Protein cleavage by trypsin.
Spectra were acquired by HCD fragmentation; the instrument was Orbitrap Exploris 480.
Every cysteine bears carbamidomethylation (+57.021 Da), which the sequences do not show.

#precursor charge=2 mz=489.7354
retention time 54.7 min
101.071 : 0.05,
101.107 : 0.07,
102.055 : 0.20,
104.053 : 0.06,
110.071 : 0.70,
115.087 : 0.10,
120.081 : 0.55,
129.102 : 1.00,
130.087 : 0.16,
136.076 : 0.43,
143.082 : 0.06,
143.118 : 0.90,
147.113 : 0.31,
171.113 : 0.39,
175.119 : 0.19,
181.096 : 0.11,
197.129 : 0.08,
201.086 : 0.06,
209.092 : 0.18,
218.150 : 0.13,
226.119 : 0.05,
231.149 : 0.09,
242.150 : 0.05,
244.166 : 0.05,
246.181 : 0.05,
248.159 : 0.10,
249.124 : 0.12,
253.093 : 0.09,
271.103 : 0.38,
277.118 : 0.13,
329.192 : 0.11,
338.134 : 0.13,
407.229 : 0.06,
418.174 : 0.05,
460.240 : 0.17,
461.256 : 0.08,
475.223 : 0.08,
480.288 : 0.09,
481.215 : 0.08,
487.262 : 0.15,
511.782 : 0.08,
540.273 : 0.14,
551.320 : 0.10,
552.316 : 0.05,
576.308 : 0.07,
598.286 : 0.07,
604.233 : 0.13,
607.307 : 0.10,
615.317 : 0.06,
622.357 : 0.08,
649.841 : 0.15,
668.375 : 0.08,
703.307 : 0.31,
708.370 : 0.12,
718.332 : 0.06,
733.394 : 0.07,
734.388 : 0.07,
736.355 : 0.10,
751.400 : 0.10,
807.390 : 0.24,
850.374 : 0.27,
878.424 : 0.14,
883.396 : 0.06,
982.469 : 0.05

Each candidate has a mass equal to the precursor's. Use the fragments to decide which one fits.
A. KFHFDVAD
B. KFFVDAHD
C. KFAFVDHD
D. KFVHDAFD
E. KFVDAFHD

Answer: E
b and y ions with a match: 2 for A, 4 for B, 4 for C, 3 for D and 6 for E.

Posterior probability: 99%
What each peak is:
ion	m/z
y2	271.103
y3	418.174
y5	604.233
y6	703.307
y7	850.374
b6	708.370
y2-H2O	253.093
a1	101.107
imm(H)	110.071
imm(F)	120.081